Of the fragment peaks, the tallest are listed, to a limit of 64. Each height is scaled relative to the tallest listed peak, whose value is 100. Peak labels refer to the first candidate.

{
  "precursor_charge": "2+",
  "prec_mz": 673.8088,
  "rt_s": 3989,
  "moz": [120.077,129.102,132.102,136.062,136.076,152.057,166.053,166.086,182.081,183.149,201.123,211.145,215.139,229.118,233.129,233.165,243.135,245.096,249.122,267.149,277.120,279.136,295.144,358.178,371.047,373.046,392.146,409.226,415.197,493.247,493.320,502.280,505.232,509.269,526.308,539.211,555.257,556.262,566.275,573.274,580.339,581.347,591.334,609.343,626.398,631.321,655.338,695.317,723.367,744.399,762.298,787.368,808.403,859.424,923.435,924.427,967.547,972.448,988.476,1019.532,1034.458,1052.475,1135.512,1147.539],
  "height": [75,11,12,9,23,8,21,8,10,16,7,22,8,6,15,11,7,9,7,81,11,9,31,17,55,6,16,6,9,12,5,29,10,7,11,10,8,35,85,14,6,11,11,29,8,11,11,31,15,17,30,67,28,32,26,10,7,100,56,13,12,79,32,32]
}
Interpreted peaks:
y1+ 166.053
a2+ 267.149
b2+ 295.144
internal FED 392.146
y4-CH4SO+ 502.280
internal FEDL 505.232
b4+ 539.211
y4+ 566.275
y5-CH4SO+ 631.321
y5+ 695.317
y6-CH4SO+ 744.399
y6+ 808.403
y7+ 923.435
y8-CH4SO+ 988.476
y8-H2O+ 1034.458
y8+ 1052.475
Possible sequences:
1. FFEDLEPFRM[Oxidation] (prob. 99%)
Theoretical neutral mass: 1345.6013 Da; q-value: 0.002; From protein: Calnexin (CANX, P27824); Protein positions: 407-416; Species: Homo sapiens; Measured neutral mass: 1345.603 Da; Stretches of unproven order: P7-R9

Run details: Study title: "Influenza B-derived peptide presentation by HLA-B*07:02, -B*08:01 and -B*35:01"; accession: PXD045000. Derived from Homo sapiens. The sample: strain: C1R.B*35:01; material: B-lymphoblastoid cells; genotype: transfected with HLA-B*35:01; treatment: uninfected; extract: HLA class I peptides immunopurified with W6/32 antibody; fraction: pool 2. Protease treatment was omitted before the peptides were measured. What were the spectra measured on? Q Exactive.